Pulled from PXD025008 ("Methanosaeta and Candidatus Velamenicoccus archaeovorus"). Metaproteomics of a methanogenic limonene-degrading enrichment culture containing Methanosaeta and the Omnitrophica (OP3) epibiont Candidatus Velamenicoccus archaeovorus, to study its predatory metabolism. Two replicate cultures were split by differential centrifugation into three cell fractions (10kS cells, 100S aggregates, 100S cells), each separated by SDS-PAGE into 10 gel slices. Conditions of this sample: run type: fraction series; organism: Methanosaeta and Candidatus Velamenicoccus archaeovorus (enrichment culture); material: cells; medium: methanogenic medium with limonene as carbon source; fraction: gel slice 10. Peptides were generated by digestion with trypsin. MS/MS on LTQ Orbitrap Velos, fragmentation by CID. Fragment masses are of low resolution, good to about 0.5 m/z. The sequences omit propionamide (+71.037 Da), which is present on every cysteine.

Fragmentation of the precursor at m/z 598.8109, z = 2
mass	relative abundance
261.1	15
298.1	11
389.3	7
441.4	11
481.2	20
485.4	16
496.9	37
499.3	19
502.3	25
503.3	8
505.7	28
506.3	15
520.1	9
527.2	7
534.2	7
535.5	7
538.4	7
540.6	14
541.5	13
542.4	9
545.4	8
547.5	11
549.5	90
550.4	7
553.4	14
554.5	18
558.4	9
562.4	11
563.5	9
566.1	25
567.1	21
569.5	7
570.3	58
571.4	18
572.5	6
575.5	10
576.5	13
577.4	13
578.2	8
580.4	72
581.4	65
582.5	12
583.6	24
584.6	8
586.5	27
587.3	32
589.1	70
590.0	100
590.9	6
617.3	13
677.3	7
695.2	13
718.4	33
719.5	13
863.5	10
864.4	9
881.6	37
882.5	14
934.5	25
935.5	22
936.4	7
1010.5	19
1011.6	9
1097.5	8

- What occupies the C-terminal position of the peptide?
  K (lysine).

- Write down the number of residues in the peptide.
  The peptide has 10 residues.

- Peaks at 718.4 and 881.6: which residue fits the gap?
  A gap of 163.2 fits tyrosine (Y), residue mass 163.1.

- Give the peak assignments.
  261.1 = y2; 298.1 = b3-H2O; 389.3 = y3; 441.4 = y7++; 496.9 = y8-H2O++; 502.3 = y4; 503.3 = y4 isotope; 549.5 = y9++; 580.4 = b5; 590.0 = precursor-H2O++; 617.3 = y5; 677.3 = b6-H2O; 695.2 = b6; 718.4 = y6; 719.5 = y6 isotope; 863.5 = y7-H2O; 881.6 = y7; 882.5 = y7 isotope; 1010.5 = y8; 1011.6 = y8 isotope; 1097.5 = y9

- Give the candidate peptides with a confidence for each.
  1. VSEYTDIKNK [99%]

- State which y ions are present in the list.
  y2, y3, y4, y5, y6, y7, y8 and y9.

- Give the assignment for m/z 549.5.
  The peak at m/z 549.5 is the ion y9++, which here means the last 9 residues (SEYTDIKNK), charge 2+.

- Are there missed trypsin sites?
  1 found, after K8.

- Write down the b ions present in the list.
  b5 and b6.